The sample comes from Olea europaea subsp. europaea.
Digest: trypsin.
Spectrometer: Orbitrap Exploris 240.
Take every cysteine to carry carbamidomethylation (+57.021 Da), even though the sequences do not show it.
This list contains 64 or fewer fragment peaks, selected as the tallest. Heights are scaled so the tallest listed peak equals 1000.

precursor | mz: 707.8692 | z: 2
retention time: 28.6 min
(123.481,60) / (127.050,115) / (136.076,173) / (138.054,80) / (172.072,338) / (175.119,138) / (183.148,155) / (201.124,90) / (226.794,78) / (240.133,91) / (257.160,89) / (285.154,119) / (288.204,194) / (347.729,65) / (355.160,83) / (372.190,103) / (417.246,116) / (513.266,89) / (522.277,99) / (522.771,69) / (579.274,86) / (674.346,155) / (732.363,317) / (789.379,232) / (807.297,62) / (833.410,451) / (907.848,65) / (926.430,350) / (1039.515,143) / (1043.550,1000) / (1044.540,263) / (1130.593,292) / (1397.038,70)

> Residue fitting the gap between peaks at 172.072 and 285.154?
The gap equals 113.082 and corresponds to leucine or isoleucine (L/I), which has a residue mass of 113.084.

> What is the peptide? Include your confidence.
GNISPLTGSNGEIR
ID confidence: high, 99%

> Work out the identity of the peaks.
b(2)+ (172.072), y(1)+ (175.119), internal IS (201.124), a(3)+ (257.160), b(3)+ (285.154), y(2)+ (288.204), b(4)-NH3+ (355.160), b(4)+ (372.190), y(3)+ (417.246), y(10)++ (522.277), y(7)+ (732.363), y(8)+ (833.410), y(10)+ (1043.550)

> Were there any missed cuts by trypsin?
Zero missed sites.